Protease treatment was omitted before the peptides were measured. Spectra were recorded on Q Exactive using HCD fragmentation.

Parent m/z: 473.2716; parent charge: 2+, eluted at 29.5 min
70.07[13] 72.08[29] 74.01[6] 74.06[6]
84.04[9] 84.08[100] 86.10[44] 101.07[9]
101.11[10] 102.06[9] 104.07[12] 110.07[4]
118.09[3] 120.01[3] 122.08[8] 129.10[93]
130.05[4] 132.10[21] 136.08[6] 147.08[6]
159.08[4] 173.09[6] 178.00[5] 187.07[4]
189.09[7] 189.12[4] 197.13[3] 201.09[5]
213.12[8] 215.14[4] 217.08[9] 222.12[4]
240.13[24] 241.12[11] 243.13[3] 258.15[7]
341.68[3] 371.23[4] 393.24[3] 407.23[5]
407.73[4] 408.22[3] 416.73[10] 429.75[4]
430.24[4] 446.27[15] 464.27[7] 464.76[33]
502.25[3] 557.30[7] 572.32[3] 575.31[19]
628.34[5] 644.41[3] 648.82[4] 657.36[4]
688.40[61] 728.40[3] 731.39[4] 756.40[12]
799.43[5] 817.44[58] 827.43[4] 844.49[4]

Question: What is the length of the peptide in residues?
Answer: 8 residues in total.

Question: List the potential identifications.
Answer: KELESRAL [0.99]

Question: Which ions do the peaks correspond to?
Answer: 84.08: K-NH3 immonium, 688.40: y(6), 817.44: y(7), 86.10: L/I immonium, 464.76: parent-NH3 2+, 240.13: b(2)-H2O, 132.10: y(1), 575.31: y(5), 446.27: y(4), 241.12: b(2)-NH3, 101.11: a(1), 102.06: E immonium, 217.08: internal-ES, 84.04: E-H2O immonium, 258.15: b(2), 189.09: internal-ES-CO, 557.30: y(5)-H2O, 464.27: parent-H2O 2+, 799.43: y(7)-H2O, 215.14: internal-EL-CO, 407.73: b(7) 2+, 371.23: b(3), 243.13: internal-EL

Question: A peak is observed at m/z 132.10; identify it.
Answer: That peak, m/z 132.10, is y(1): the last residue (L), charge 1+.

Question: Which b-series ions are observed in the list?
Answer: b2, b3 and b7.

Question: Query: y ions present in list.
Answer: y1, y4, y5, y6 and y7.

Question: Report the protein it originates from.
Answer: Cell division cycle and apoptosis regulator protein 1 (CCAR1, Q8IX12), residues 646 to 653.